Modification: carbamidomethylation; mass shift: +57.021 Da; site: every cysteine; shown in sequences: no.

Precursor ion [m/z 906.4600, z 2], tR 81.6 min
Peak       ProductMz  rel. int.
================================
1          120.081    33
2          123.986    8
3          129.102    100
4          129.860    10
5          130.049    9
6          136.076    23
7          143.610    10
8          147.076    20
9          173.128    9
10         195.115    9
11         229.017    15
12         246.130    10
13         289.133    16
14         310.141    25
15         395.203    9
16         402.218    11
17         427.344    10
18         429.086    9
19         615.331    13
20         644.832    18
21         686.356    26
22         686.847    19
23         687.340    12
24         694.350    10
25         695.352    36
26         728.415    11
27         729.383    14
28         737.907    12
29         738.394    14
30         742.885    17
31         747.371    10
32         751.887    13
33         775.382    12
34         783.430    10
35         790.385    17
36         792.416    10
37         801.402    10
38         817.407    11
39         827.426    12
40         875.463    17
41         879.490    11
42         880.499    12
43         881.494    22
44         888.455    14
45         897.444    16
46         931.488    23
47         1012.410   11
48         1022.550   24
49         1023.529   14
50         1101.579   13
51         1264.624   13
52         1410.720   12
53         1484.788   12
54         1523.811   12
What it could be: {"KCIGGVIFFHETLYQ": 0.99}
Mods: only the fixed ones
Chemical formula: C85H126N20O22S
Calculated mass: 1810.9076 Da
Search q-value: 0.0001
Precursor neutral mass: 1810.905 Da
Peak assignments:
mz,ion
120.081,immonium F
130.049,y(1)-NH3+
136.076,immonium Y
147.076,y(1)+
289.133,b(2)+
310.141,y(2)+
402.218,b(3)+
615.331,b(6)+
644.832,b(11)++
686.356,b(12)-H2O++
686.847,b(12)-NH3++
695.352,b(12)++
728.415,b(7)+
742.885,b(13)-H2O++
751.887,b(13)++
790.385,y(6)+
1022.550,b(9)+
1410.720,y(12)+
1484.788,b(13)-H2O+
1523.811,y(13)+

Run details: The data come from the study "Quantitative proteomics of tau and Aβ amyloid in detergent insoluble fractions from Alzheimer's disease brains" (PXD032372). Sampled organism(s): Homo sapiens. Proteins were proteolysed with Lys-N. Peptides were fragmented with HCD and the spectra were recorded on Orbitrap Eclipse.